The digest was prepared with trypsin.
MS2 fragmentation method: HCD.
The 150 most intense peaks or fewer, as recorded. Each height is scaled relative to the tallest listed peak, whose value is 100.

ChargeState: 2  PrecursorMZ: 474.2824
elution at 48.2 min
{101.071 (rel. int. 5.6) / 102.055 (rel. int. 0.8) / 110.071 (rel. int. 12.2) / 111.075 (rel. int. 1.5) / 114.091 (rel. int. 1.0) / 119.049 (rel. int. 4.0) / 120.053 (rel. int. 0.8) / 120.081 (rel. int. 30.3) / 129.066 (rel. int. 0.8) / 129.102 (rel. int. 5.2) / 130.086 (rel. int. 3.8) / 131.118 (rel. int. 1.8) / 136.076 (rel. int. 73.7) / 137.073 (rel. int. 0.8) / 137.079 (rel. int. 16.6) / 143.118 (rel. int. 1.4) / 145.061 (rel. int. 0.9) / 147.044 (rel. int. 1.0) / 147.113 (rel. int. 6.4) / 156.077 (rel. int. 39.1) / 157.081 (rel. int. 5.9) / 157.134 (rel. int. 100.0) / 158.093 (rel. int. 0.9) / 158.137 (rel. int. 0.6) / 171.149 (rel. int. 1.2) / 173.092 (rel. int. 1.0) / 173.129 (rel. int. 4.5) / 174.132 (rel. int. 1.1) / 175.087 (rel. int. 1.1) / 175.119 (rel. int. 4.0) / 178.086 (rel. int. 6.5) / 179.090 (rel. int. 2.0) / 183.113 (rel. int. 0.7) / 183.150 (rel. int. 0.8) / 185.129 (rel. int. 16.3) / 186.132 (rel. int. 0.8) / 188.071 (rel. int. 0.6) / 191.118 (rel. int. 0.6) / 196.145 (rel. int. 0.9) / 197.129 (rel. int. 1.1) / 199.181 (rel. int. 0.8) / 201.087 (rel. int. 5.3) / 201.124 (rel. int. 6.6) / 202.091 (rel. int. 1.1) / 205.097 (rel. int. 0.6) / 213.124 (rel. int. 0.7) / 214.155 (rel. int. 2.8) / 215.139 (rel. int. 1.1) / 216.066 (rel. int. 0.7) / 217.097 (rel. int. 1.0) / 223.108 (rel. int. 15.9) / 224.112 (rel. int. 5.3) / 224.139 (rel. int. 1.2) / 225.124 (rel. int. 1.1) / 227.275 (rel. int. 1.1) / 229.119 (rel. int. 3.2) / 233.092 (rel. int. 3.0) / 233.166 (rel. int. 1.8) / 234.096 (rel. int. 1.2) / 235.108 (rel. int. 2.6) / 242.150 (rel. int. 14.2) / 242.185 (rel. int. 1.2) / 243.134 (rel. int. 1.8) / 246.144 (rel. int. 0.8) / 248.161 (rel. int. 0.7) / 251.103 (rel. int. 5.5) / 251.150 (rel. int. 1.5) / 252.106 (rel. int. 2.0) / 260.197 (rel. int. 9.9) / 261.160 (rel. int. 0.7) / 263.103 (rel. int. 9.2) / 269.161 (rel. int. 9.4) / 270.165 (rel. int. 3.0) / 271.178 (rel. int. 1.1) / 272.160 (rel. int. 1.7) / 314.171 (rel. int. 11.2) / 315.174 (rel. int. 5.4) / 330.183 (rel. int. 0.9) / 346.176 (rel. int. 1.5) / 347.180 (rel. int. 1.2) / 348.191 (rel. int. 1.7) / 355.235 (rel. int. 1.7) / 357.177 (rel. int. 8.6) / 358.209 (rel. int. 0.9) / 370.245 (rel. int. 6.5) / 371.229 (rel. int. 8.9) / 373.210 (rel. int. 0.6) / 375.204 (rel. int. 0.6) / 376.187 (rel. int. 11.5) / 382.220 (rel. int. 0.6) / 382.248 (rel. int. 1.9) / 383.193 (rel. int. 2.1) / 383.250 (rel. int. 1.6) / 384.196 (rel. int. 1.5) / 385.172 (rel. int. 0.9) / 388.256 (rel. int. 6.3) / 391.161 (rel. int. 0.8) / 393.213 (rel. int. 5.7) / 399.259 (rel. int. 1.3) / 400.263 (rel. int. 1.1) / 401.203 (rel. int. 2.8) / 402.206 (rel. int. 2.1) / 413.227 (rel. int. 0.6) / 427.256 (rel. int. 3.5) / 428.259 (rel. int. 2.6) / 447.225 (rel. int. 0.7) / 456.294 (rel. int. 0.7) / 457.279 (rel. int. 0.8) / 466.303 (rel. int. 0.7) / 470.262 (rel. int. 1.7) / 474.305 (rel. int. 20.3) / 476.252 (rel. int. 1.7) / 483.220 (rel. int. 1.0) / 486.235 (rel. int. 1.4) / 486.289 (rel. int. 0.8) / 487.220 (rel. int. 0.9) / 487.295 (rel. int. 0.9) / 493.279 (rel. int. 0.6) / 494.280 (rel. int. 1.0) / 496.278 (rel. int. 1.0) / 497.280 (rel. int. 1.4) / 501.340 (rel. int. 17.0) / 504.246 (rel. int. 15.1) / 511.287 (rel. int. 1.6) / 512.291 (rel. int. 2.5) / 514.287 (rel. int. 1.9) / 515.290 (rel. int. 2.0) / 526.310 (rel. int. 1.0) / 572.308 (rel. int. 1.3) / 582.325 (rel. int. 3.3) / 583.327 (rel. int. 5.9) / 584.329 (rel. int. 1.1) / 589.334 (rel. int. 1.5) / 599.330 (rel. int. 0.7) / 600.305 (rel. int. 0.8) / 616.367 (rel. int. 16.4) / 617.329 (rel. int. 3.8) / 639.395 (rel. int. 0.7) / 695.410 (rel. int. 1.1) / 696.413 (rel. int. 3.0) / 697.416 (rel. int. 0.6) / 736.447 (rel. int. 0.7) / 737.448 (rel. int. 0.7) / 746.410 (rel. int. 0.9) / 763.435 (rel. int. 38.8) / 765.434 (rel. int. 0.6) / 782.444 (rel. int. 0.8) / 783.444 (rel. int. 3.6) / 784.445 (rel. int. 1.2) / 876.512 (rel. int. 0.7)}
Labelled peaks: y1 147.113 | y2 260.197 | y3 388.256 | y4 501.340 | y5 616.367 | y6 763.435 | y6^2 382.220 | y7 876.512 | b2 185.129 | b4 447.225 | y1-18 129.102 | y1-17 130.086 | y2-18 242.185 | y3-18 370.245 | y3-17 371.229 | y6-17 746.410 | b7-18 783.444 | a2 157.134 | DI-28 internal 201.124 | IQ-28 internal 214.155 | DI internal 229.119 | IF-28 internal 233.166 | FD-28 internal 235.108 | IQ internal 242.150 | IF internal 261.160 | FD internal 263.103 | IQI internal 355.235 | DIQ internal 357.177 | IFD internal 376.187 | DIQI internal 470.262 | FDIQ internal 504.246 | immonium Q 101.071 | immonium F 120.081 | a2 M+1 158.137 | b2 M+1 186.132 | b7-18 M+1 784.445
Sequence: AIFDIQIK
Confidence: very strong, 99%
Lower-ranked matches: none close
Mods: none
Precursor mass error: +1.6 ppm
Explained intensity: 49%
Backbone bonds with an ion: 7 of 7
Measured neutral mass: 946.550 Da
Specificity: one end was not made by the enzyme
Residues the ladder does not order: none